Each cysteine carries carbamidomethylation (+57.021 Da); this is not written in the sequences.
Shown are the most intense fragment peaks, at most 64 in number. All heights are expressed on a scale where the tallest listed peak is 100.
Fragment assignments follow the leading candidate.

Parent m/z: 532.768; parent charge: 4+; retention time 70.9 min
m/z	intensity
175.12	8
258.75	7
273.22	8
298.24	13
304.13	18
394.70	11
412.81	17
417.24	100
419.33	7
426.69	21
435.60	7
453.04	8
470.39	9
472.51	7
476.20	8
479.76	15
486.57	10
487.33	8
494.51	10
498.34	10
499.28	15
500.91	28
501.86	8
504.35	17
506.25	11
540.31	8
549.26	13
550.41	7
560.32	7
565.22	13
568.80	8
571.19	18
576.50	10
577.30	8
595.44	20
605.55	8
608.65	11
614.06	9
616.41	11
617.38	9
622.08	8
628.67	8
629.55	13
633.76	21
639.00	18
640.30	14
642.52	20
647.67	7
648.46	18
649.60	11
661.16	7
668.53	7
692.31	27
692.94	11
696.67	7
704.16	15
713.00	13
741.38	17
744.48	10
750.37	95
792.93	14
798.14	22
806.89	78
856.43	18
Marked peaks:
ion	m/z
y1	175.12
y4^2	258.75
y2	304.13
y3	417.24
b7^2	426.69
y4-H2O	498.34
y4-NH3	499.28
b9^2	540.31
b10^2	568.80
y5	629.55
y11^2	639.00
b11^2	642.52
b12^2	692.94
y6	744.48
b13^2	750.37
b14^2	806.89
b15^2	856.43
Top hit: GYHYM[+15.9949]LANLGFTDIVLER
Reliability: secure
PTMs: oxidation on M5; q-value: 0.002; From protein: Glutamate receptor 3 (Gria3, Q9Z2W9); Protein's organism: Mus musculus; Residues whose order the peaks leave open: G1-A7, N8-L9

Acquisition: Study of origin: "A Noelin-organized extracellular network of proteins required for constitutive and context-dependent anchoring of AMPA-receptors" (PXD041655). Species in the dataset: Mus musculus and Rattus norvegicus. Recorded for this sample: method: Orbitrap Elite, nanoLC-MS/MS, CID top-10, positive; genotype: Noelin-1/2/3 triple knockout; treatment: affinity purification with anti-GluA1-4 antibody mix. The proteins underwent trypsin digestion. Fragmentation mode: CID. Fragments were measured at unit resolution, so match them within 0.5 m/z.